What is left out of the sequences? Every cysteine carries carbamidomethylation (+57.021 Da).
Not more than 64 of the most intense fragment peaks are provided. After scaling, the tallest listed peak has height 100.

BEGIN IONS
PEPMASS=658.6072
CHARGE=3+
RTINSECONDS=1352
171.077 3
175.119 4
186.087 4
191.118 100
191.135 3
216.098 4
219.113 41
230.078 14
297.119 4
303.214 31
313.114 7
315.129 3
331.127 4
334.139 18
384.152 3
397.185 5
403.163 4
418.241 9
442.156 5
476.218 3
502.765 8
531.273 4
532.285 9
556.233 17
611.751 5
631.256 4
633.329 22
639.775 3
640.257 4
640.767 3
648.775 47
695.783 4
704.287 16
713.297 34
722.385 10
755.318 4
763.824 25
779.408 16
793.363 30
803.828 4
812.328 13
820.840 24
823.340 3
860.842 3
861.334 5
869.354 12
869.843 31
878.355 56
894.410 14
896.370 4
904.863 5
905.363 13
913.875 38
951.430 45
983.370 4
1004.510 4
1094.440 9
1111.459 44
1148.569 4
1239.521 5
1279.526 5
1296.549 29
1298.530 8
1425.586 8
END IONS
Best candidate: FAN[Deamidated]NTEGQCGTCTNDRK
Confidence: 99%
Calculated mass: 1972.8003 Da; Mass error: -0.3 ppm; Backbone bonds with an ion: 15 of 16; From protein: Mucin-5AC (MUC5AC, P98088); Organism: Homo sapiens; Precursor neutral mass: 1972.800 Da; Order taken from the database: R16-K17
Fragment ions:
- y2+, 303.214
- y3+, 418.241
- y4+, 532.285
- y5+, 633.329
- y6+, 793.363
- y6++, 397.185
- y7+, 894.410
- y8+, 951.430
- y8++, 476.218
- y9+, 1111.459
- y9++, 556.233
- y10+, 1239.521
- y11+, 1296.549
- y11++, 648.775
- y12+, 1425.586
- y12++, 713.297
- y13++, 763.824
- y14++, 820.840
- y15++, 878.355
- y16++, 913.875
- b2+, 219.113
- b3+, 334.139
- y9-NH3+, 1094.440
- y10-NH3++, 611.751
- y11-NH3+, 1279.526
- y11-H2O++, 639.775
- y11-NH3++, 640.257
- y12-H2O++, 704.287
- y14-NH3++, 812.328
- y15-H2O++, 869.354
- y15-NH3++, 869.843
- y16-H2O++, 904.863
- a2+, 191.118
- int GQ, 186.087
- int NT, 216.098
- int N[Deamidated]N, 230.078
- int EGQ-H2O, 297.119
- int N[Deamidated]NT-H2O, 313.114
- int EGQ, 315.129
- int N[Deamidated]NT, 331.127

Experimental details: The sample was taken from Homo sapiens. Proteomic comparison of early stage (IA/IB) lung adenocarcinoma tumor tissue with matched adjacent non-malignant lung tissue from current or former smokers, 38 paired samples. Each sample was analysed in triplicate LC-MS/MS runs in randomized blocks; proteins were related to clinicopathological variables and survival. The sample: material: lung tissue; clinical group: lung adenocarcinoma tumor; method: nanoLC-MS/MS, Q Exactive Plus, data-dependent, label-free. Proteolysis was carried out with trypsin. The data were collected using HCD fragmentation.